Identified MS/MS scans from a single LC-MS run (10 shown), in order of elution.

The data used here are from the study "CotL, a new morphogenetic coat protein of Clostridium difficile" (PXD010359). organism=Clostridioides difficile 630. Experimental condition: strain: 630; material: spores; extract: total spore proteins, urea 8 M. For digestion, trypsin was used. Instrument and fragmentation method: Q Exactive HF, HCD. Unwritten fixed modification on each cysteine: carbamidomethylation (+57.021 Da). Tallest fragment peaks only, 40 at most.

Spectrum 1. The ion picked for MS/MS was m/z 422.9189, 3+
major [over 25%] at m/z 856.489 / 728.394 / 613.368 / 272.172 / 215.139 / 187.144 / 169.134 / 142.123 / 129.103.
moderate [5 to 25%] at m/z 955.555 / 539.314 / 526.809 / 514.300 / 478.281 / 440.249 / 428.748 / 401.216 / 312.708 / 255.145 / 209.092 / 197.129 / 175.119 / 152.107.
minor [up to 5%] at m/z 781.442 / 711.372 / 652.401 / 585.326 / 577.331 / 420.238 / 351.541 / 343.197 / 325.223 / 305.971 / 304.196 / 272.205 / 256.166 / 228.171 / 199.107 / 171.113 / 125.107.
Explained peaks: 175.119: y1 +R | 272.172: y2 +P | 401.216: y3 +E | 514.300: y4 +I | 613.368: y5 +V | 728.394: y6 +D | 856.489: y7 +K | 428.748: y7²⁺ | 955.555: y8 +V | 478.281: y8²⁺ | 526.809: y9²⁺ +P | 351.541: y9³⁺ | 577.331: y10²⁺ +T | 215.139: b2 +IT | 255.145: y2-NH3 | 711.372: y6-NH3 | 420.238: y7-NH3²⁺ | 197.129: b2-H2O | 187.144: a2 | 171.113: internal TP-CO | 199.107: internal TP | 228.171: internal VK | 325.223: internal PVK | 343.197: internal VKD | 440.249: internal PVKD | 652.401: internal PVKDVI
Candidate: ITPVKDVIEPR
Posterior probability: 0.99
Competing matches: none found
Elemental formula: C57H99N15O17
Precursor error: +0.4 ppm
Stretches of unproven order: none

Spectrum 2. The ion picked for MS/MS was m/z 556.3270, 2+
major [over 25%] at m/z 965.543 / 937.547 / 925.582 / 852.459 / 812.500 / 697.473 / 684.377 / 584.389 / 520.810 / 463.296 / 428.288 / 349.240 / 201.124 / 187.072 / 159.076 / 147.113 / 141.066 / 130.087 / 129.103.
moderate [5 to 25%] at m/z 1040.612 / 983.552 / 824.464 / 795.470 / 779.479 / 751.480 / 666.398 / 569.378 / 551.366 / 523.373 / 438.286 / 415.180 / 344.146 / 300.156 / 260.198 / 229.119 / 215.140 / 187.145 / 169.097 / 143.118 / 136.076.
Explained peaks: 147.113: y1 +K | 260.198: y2 +L | 428.288: y4 +PA | 584.389: y5 +R | 697.473: y6 +L | 349.240: y6²⁺ | 812.500: y7 +D | 925.582: y8 +L | 463.296: y8²⁺ | 1040.612: y9 +D | 520.810: y9²⁺ | 187.072: b2 +AD | 300.156: b3 +L | 415.180: b4 +D | 852.459: b8 | 965.543: b9 +L | 129.103: y1-H2O | 130.087: y1-NH3 | 795.470: y7-NH3 | 159.076: a2 | 824.464: a8 | 937.547: a9 | 169.097: internal PA | 201.124: internal DL-CO | 229.119: internal DL | 344.146: internal DLD | 438.286: internal LRPA
Candidate: ADLDLRPALK
Posterior probability: 0.99
Competing matches: none found
Elemental formula: C49H86N14O15
Precursor error: -0.2 ppm
Stretches of unproven order: P7-A8

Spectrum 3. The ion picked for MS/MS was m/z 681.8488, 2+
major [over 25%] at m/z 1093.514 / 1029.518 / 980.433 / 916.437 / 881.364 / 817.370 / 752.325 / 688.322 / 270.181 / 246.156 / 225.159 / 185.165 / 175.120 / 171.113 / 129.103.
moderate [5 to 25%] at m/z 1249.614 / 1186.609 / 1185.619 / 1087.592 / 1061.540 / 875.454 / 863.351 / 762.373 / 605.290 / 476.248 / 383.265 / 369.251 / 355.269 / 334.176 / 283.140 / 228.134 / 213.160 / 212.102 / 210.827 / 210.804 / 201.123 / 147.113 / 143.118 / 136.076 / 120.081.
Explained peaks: 175.120: y1 +R | 246.156: y2 +A | 476.248: y4 +TE | 605.290: y5 +E | 752.325: y6 +M[Oxidation] | 881.364: y7 +E | 980.433: y8 +V | 1093.514: y9 +L | 1249.614: y11 +GV | 171.113: b2 +IG | 270.181: b3 +V | 383.265: b4 +L | 688.322: y6-CH4SO | 817.370: y7-CH4SO | 863.351: y7-H2O | 916.437: y8-CH4SO | 1029.518: y9-CH4SO | 1185.619: y11-CH4SO | 143.118: a2 | 355.269: a4 | 185.165: internal VL-CO | 213.160: internal VL | 369.251: internal GVLV
Candidate: IGVLVEM[Oxidation]ETEAR
Posterior probability: 0.99
Competing matches: none found
Elemental formula: C57H99N15O21S
Precursor error: -2.2 ppm
Stretches of unproven order: T9-E10

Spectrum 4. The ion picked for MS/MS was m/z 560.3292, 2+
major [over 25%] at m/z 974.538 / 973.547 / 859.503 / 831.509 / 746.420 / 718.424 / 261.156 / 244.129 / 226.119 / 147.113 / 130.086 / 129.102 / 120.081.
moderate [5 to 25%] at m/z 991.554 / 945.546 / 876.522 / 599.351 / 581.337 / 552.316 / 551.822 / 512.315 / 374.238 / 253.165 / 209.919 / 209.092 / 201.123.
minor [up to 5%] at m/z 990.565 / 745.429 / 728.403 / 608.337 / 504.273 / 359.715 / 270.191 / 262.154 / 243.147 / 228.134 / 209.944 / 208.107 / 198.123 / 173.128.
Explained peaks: 147.113: y1 +K | 261.156: y2 +N | 374.238: y3 +L | 608.337: y5 +SF | 270.191: b2 +LR | 512.315: b4 +EL | 599.351: b5 +S | 746.420: b6 +F | 859.503: b7 +L | 973.547: b8 +N | 129.102: y1-H2O | 130.086: y1-NH3 | 243.147: y2-H2O | 244.129: y2-NH3 | 253.165: b2-NH3 | 581.337: b5-H2O | 728.403: b6-H2O | 718.424: a6 | 831.509: a7 | 945.546: a8 | 551.822: precursor-NH3²⁺ | 173.128: internal LS-CO | 201.123: internal LS | 228.134: internal LN | 120.081: Imm-F
Candidate: LRELSFLNK
Posterior probability: 0.99
Competing matches: none found
Elemental formula: C51H86N14O14
Precursor error: -0.8 ppm
Stretches of unproven order: L1-R2, E3-L4

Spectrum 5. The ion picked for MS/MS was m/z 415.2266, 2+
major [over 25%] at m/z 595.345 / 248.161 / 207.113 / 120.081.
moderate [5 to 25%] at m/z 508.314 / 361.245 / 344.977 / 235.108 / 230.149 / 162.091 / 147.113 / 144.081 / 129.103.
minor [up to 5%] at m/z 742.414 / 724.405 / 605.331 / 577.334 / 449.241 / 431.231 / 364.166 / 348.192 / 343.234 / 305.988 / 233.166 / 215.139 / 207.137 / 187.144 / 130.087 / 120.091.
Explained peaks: 147.113: y1 +K | 248.161: y2 +T | 361.245: y3 +I | 508.314: y4 +F | 595.345: y5 +S | 742.414: y6 +F | 235.108: b2 +SF | 129.103: y1-H2O | 130.087: y1-NH3 | 230.149: y2-H2O | 343.234: y3-H2O | 577.334: y5-H2O | 724.405: y6-H2O | 207.113: a2 | 187.144: internal IT-CO | 215.139: internal IT | 348.192: internal SFI | 449.241: internal SFIT | 120.081: Imm-F
Candidate: SFSFITK
Posterior probability: 0.99
Competing matches: none found
Elemental formula: C40H60N8O11
Precursor error: +0.6 ppm
Stretches of unproven order: none

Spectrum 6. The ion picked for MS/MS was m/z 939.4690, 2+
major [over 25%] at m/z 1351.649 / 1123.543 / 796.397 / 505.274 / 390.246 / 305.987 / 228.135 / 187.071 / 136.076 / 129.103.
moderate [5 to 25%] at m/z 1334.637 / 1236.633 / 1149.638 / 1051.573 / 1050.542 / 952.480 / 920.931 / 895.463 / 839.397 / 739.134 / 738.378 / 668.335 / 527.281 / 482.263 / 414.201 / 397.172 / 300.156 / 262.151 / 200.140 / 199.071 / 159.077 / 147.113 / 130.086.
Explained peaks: 147.113: y1 +K | 390.246: y3 +SR | 505.274: y4 +D | 668.335: y5 +Y | 796.397: y6 +Q | 895.463: y7 +V | 1123.543: y9 +NN | 1236.633: y10 +I | 1351.649: y11 +D | 187.071: b2 +GE | 300.156: b3 +L | 414.201: b4 +N | 527.281: b5 +I | 129.103: y1-H2O | 130.086: y1-NH3 | 1334.637: y11-NH3 | 397.172: b4-NH3 | 738.378: b7-NH3 | 159.077: a2 | 200.140: internal LN-CO | 228.135: internal LN | 136.076: Imm-Y
Candidate: GELNIDINNVQYDSRK
Posterior probability: 0.99
Competing matches: none found
Elemental formula: C79H128N24O29
Precursor error: -2.4 ppm
Stretches of unproven order: G1-E2, S14-R15

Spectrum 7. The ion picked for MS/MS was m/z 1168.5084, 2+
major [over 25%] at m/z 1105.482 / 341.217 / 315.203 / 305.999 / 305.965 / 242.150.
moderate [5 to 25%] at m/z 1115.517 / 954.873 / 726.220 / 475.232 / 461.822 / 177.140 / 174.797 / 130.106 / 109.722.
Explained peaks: 315.203: y3 +PAK | 475.232: y4 +C | 1105.482: y10 | 954.873: y17²⁺ | 242.150: b2 +IQ | 341.217: b3 +V
Candidate: IQVSPLDCTGCGNCADICPAK
Posterior probability: 0.90
Competing matches: none found
Elemental formula: C93H154N28O34S4
Precursor error: -1.8 ppm
Stretches of unproven order: I1-Q2, P5-C11, G12-I17, P19-K21

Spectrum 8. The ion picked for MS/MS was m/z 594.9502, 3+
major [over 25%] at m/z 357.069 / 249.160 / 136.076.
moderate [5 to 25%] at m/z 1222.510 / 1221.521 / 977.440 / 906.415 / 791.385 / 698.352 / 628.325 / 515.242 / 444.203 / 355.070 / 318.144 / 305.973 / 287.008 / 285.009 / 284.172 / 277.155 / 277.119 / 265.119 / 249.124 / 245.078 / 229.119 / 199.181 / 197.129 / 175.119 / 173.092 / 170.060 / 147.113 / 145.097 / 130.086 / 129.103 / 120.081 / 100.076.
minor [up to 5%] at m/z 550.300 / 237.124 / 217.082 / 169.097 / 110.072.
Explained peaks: 147.113: y1 +K | 284.172: y2 +H | 444.203: y3 +C | 515.242: y4 +A | 628.325: y5 +I | 791.385: y6 +Y | 906.415: y7 +D | 1221.521: y10 +DEA | 173.092: b2 +AT | 129.103: y1-H2O | 130.086: y1-NH3 | 318.144: b3-H2O | 145.097: a2 | 217.082: internal DE-CO | 229.119: internal ID | 237.124: internal TY-CO | 245.078: internal DE | 249.160: internal YL-CO | 265.119: internal TY | 277.155: internal YL | 110.072: Imm-H | 136.076: Imm-Y
Candidate: ATYLIDEADYIACHK
Posterior probability: 0.99
Competing matches: none found
Elemental formula: C79H119N19O26S
Precursor error: -0.4 ppm
Stretches of unproven order: A1-T2, Y3-I5, D6-A8

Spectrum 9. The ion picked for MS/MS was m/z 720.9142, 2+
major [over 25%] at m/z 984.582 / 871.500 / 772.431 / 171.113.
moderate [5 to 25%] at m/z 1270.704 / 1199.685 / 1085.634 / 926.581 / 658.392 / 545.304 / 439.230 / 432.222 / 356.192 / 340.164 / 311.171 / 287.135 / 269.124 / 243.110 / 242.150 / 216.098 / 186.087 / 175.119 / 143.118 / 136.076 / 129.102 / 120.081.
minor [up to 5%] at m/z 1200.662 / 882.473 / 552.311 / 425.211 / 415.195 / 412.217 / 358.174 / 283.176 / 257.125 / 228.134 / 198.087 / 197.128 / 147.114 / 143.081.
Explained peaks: 175.119: y1 +R | 432.222: y3 +QE | 545.304: y4 +I | 658.392: y5 +L | 772.431: y6 +N | 871.500: y7 +V | 984.582: y8 +I | 1085.634: y9 +T | 1199.685: y10 +N | 1270.704: y11 +A | 171.113: b2 +VA | 242.150: b3 +A | 356.192: b4 +N | 287.135: y2-NH3 | 415.195: y3-NH3 | 439.230: b5-H2O | 552.311: b6-H2O | 143.118: a2 | 143.081: internal AA | 186.087: internal AN | 198.087: internal NT-H2O | 216.098: internal NT | 228.134: internal NL | 257.125: internal AAN | 358.174: internal AANT
Candidate: VAANTIVNLIQER
Posterior probability: 0.99
Competing matches: none found
Elemental formula: C62H109N19O20
Precursor error: +2.9 ppm
Stretches of unproven order: V1-A2, Q11-E12

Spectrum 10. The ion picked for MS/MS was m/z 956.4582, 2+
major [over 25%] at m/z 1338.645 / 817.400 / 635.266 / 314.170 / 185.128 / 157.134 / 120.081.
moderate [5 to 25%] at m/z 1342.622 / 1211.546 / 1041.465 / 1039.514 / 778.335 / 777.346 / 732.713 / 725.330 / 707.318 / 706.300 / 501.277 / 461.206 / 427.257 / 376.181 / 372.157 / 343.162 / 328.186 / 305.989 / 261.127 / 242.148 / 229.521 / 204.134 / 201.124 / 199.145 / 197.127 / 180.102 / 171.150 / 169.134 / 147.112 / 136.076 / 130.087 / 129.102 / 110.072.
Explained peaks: 147.112: y1 +K | 204.134: y2 +G | 376.181: y4 +GD | 1041.465: y10 | 1338.645: y13 +PSL | 185.128: b2 +AL | 314.170: b3 +E | 427.257: b4 +I | 129.102: y1-H2O | 130.087: y1-NH3 | 1039.514: b10-NH3 | 157.134: a2 | 201.124: internal SL | 261.127: internal IM[Oxidation] | 136.076: Imm-Y
Candidate: ALEIM[Oxidation]PSLGQMYSVGDGK
Posterior probability: 0.90
Competing matches: none found
Elemental formula: C82H134N20O28S2
Precursor error: -5.2 ppm
Stretches of unproven order: A1-L2, P6-L8, G9-V14, G15-D16